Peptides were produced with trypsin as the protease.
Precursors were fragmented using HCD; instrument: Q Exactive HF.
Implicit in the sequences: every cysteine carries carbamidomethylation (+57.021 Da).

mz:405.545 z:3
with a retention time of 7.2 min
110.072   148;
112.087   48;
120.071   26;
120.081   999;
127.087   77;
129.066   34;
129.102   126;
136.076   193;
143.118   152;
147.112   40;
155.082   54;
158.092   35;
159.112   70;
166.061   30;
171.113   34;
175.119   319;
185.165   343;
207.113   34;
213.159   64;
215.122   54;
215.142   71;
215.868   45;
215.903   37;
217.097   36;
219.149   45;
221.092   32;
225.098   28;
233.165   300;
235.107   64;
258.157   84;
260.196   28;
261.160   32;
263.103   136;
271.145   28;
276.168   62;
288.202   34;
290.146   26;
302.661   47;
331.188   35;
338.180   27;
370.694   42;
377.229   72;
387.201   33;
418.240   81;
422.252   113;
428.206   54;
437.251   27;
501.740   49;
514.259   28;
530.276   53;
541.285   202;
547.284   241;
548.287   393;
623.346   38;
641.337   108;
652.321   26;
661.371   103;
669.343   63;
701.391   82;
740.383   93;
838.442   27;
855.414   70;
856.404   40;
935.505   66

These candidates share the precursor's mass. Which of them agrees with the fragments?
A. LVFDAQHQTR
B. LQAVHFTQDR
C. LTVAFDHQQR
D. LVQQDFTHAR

The answer is LVFDAQHQTR, option A. The number of matched b and y ions is 11 for A, 2 for B, 2 for C and 3 for D.

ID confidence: fairly high, 90%
Assignments:
* 120.081 = Imm-F
* 185.165 = a2
* 175.119 = y1
* 541.285 = y4
* 110.072 = Imm-H
* 263.103 = int. FD
* 740.383 = y6
* 258.157 = y2-H2O
* 855.414 = y7
* 235.107 = int. FD-CO
* 213.159 = b2
* 669.343 = y5
* 276.168 = y2
* 428.206 = y7++
* 501.740 = y8++
* 112.087 = Imm-R-NH3
* 370.694 = y6++
* 158.092 = y1-NH3
* 387.201 = y3-NH3
* 271.145 = y4++
* 652.321 = y5-NH3